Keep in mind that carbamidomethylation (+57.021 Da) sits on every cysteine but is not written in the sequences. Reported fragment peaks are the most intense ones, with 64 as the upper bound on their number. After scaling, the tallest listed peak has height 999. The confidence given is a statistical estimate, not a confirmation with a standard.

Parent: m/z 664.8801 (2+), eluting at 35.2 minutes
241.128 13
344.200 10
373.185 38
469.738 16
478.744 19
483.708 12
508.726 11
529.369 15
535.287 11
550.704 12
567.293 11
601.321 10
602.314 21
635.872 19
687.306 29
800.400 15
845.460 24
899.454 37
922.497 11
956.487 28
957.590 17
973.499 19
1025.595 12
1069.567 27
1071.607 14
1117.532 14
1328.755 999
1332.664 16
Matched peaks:
p: 1328.755
b3: 373.185
b9: 899.454
b7: 687.306
b10: 956.487
b11: 1069.567
b10²⁺: 478.744
b10-H2O²⁺: 469.738
b8: 800.400
y5: 529.369
y11: 1071.607
b2-NH3: 241.128
b11²⁺: 535.287
Peptide: TRDGGAEIVGLLK - very high, 99%
PTMs: none
Calculated mass: 1327.7460 Da
Mass error: -0.2 ppm
Explained intensity: 85%
Bond coverage: 7 of 12
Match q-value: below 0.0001
Protein match: Malate dehydrogenase (mdh, Q57AX1)
Position in protein: 215-227
Organism: Brucella abortus

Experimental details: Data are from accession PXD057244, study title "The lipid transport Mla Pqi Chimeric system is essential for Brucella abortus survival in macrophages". The sample was sourced from Brucella abortus. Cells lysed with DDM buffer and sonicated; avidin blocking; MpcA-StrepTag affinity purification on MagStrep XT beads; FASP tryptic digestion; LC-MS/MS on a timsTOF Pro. Protease: trypsin. Acquisition was done on timsTOF Pro.